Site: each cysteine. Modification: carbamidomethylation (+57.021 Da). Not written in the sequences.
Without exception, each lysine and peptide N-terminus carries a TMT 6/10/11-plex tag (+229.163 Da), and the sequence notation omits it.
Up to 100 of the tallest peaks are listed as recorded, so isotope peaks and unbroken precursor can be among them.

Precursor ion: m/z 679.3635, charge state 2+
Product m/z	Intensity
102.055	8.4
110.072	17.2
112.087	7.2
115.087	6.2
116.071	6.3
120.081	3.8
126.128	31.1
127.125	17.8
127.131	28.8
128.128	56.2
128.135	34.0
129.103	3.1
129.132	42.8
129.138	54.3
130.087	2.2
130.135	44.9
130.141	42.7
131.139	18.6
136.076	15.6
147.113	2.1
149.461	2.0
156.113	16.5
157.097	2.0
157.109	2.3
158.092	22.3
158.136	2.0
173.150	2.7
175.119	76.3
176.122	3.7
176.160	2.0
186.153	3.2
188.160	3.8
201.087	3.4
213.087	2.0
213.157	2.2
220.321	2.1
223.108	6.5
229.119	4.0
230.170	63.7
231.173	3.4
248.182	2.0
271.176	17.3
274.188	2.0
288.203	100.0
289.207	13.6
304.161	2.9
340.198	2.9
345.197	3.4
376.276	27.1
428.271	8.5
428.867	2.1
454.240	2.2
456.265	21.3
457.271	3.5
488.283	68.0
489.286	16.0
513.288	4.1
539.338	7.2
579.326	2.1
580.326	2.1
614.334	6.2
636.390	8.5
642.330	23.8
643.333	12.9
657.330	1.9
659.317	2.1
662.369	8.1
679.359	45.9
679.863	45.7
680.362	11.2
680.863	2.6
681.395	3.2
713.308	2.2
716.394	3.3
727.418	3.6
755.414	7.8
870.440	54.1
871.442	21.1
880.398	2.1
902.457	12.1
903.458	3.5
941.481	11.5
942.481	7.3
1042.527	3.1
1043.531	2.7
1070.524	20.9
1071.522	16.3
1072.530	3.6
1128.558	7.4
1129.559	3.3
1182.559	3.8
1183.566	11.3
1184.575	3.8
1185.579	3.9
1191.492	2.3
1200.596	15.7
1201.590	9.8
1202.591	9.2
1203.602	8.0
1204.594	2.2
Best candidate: PEGELDAELR
Confidence in the match: high
Molecular formula: C55[13C]4H97N14[15N]O21 | Intensity explained: 81% | Cleavages seen: 8 of 9 | Measured neutral mass: 1356.712 Da | Order not fixed by the main ion series: P1-E2
Peak assignments: Imm-E at 102.055, Imm-R-NH3 at 112.087, reporter ion at 126.128, reporter ion at 127.125, reporter ion at 127.131, reporter ion at 128.128, reporter ion at 128.135, reporter ion at 129.132, reporter ion at 129.138, reporter ion at 130.135, reporter ion at 130.141, reporter ion at 131.139, y1-H2O at 157.109, y1-NH3 at 158.092, y1 at 175.119, y1 isotope at 176.122, int. AE at 201.087, int. LD at 229.119, intact tag at 230.170, intact tag isotope at 231.173, y2-NH3 at 271.176, y2 at 288.203, y2 isotope at 289.207, a2 at 428.271, b2 at 456.265, b2 isotope at 457.271, y4 at 488.283, y4 isotope at 489.286, b3 at 513.288, a4 at 614.334, b4 at 642.330, b4 isotope at 643.333, prec²⁺ at 679.359, prec²⁺ isotope at 679.863, prec²⁺ 2nd isotope at 680.362, prec²⁺ 3rd isotope at 680.863, y6 at 716.394, a5 at 727.418, b5 at 755.414, b6 at 870.440, b6 isotope at 871.442, y8 at 902.457, y8 isotope at 903.458, b7 at 941.481, b7 isotope at 942.481, a8 at 1042.527, a8 isotope at 1043.531, b8 at 1070.524, b8 isotope at 1071.522, b8 2nd isotope at 1072.530

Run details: In terms of species, the sample is from Mus musculus. Conditions of this sample: strain: C57BL/6 background; material: tibialis anterior muscle; health: mixed: healthy and Duchenne muscular dystrophy models; multiplexed genotypes: wild type, mdx, mdx52 (3 mice each); fraction: IEF fraction 13. Protease used: trypsin. MS instrument: Q Exactive | fragmentation: HCD.